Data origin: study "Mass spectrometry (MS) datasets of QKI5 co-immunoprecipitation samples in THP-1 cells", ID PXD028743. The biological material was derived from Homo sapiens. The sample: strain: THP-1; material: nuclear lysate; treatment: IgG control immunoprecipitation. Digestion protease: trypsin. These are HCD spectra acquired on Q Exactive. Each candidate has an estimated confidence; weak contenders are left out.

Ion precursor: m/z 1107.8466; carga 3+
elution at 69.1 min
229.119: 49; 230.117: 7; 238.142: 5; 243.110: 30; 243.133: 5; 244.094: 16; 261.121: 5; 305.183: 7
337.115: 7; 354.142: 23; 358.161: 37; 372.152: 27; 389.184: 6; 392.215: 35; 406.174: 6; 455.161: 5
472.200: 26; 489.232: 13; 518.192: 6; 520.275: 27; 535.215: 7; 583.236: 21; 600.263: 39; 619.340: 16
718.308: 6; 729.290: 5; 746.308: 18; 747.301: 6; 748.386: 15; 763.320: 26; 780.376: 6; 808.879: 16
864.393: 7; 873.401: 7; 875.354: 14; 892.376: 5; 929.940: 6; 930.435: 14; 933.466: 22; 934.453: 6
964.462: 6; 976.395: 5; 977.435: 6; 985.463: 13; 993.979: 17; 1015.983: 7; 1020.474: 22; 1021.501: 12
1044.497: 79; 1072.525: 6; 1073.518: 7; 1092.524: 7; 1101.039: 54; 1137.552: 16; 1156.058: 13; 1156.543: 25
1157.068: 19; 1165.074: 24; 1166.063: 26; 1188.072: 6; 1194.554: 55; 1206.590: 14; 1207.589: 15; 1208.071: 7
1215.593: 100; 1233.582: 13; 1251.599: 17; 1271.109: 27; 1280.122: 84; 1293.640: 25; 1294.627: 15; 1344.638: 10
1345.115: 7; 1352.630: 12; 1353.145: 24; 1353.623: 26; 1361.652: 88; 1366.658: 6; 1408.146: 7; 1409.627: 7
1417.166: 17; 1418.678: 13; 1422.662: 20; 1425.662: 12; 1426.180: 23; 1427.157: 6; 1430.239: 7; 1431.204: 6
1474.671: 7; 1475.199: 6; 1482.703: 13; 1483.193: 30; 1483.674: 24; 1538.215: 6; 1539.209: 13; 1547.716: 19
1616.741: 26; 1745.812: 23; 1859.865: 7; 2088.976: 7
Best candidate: DIENQYETQITQIEH[+57.0215]EVSSSGQEVQSSAK - moderate, 80%; DIENQYETQITQIEHE[+57.0215]VSSSGQEVQSSAK - very low, 5%
Protein match: Keratin, type I cytoskeletal 9 (KRT9, P35527); Position in protein: 340-368; Taxon: Homo sapiens; Measured neutral mass: 3320.518 Da
Ion assignments under the best match: b2 = 229.119 | internal NQ = 243.110 | internal IE = 243.133 | internal EN = 244.094 | y3 = 305.183 | internal ENQ-H2O = 354.142 | b3 = 358.161 | internal ENQ = 372.152 | y4 = 392.215 | internal NQY = 406.174 | b4 = 472.200 | y5 = 520.275 | internal ENQY = 535.215 | b5-NH3 = 583.236 | b5 = 600.263 | y6 = 619.340 | b6-NH3 = 746.308 | y7 = 748.386 | b6 = 763.320 | y15^2 = 808.879 | y16-H2O^2 = 864.393 | y16^2 = 873.401 | b7-NH3 = 875.354 | b7 = 892.376 | y17^2 = 929.940 | y9 = 933.466 | b8-NH3 = 976.395 | y18-NH3^2 = 985.463 | y18^2 = 993.979 | y19^2 = 1044.497 | y20-NH3^2 = 1092.524 | y20^2 = 1101.039 | y21-H2O^2 = 1156.058 | y21-NH3^2 = 1156.543 | y21^2 = 1165.074 | y12 = 1194.554 | y22-H2O^2 = 1206.590 | y22^2 = 1215.593 | y23-H2O^2 = 1271.109 | y23^2 = 1280.122 | y13 = 1293.640 | y24-H2O^2 = 1352.630 | y24-NH3^2 = 1353.145 | y24^2 = 1361.652 | y25-NH3^2 = 1417.166 | y14 = 1422.662 | y25^2 = 1425.662 | y26^2 = 1482.703 | y26^2 M+1 = 1483.193 | y27-H2O^2 = 1538.215 | y15 = 1616.741 | y16 = 1745.812